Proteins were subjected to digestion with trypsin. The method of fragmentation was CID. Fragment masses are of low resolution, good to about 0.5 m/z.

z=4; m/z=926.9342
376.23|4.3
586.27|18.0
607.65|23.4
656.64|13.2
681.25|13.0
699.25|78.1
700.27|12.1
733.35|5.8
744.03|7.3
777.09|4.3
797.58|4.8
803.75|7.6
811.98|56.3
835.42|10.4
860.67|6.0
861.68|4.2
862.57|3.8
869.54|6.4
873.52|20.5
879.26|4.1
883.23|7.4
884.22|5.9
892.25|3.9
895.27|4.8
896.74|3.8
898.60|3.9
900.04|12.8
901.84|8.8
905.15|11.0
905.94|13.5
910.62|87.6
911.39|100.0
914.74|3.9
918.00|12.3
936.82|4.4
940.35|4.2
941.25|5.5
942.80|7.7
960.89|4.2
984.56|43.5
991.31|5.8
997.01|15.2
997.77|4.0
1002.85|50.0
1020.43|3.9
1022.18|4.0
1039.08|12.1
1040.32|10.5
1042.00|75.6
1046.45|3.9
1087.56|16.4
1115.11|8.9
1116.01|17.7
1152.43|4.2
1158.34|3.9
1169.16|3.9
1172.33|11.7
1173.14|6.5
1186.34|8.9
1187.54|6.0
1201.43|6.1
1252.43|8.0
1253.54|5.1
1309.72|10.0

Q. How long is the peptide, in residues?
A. Number of residues: 27.

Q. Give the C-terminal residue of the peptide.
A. K, lysine.

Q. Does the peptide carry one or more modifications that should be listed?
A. Yes. The peptide carries the following: a TMT 6/10/11-plex tag on the N-terminus, carbamidomethylation on C10, carbamidomethylation on C19 and a TMT 6/10/11-plex tag on K27.

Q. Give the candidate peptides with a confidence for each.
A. [+229.1629]-DLQLPSGFNC[+57.0215]NFDFPEETC[+57.0215]GWVYDHAK[+229.1629]
Est. probability: 99%

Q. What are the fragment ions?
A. 376.23 = y1 +K[+229.1629], 733.35 = y10++, 911.39 = y13++ +PEE, 607.65 = y13+++, 984.56 = y14++ +F, 656.64 = y14+++, 1042.00 = y15++ +D, 1116.01 = y16++ +F, 1172.33 = y17++ +N, 1252.43 = y18++ +C[+57.0215], 835.42 = y18+++, 1309.72 = y19++ +N, 873.52 = y19+++, 1002.85 = y23+++, 586.27 = b3 +[+229.1629]-DLQ, 883.23 = b6 +LPS, 940.35 = b7 +G, 1087.56 = b8 +F, 1201.43 = b9 +N, 811.98 = b12++ +C[+57.0215]NF, 869.54 = b13++ +D, 901.84 = y13-H2O++, 699.25 = y4 or b4

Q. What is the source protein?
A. Neuropilin-2 (Nrp2, O35375), residues 637 to 663.

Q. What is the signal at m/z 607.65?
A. For m/z 607.65, the assignment is y13+++: the last 13 residues (PEETCGWVYDHAK), charge 3+.

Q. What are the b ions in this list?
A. b3, b6, b7, b8, b9, b12 and b13.

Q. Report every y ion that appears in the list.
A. y1, y10, y13, y14, y15, y16, y17, y18, y19 and y23.